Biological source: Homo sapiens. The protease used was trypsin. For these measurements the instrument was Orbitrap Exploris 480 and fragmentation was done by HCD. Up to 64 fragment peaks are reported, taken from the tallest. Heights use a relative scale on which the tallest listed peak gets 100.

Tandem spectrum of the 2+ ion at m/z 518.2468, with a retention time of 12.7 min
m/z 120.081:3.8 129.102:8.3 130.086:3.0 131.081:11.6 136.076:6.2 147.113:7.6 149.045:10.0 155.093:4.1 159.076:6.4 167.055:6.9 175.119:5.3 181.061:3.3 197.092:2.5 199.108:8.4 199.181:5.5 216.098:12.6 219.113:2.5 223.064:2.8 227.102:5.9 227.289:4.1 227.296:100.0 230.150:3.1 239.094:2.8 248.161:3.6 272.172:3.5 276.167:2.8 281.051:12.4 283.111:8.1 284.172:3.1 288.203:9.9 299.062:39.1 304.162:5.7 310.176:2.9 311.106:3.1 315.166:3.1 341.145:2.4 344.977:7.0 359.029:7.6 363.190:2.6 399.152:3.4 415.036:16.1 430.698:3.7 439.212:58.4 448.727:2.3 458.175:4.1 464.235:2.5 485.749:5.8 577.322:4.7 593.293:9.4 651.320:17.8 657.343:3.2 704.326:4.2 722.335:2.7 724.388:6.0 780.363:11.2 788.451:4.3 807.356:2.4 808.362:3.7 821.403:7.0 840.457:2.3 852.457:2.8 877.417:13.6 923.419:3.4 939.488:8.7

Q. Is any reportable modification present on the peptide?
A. No.

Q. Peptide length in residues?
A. The peptide is 9 residues long.

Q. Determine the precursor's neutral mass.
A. That works out to 1034.479 Da: (m/z − 1.00728) × 2.

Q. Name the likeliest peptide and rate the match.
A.
1) SAPENFNTR (prob. 99%)

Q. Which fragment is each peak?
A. {"175.119": "y1", "276.167": "y2", "651.320": "y5", "780.363": "y6", "877.417": "y7", "439.212": "y7++", "159.076": "b2", "430.698": "y7-NH3++", "131.081": "a2", "341.145": "internal-PEN", "120.081": "imm F"}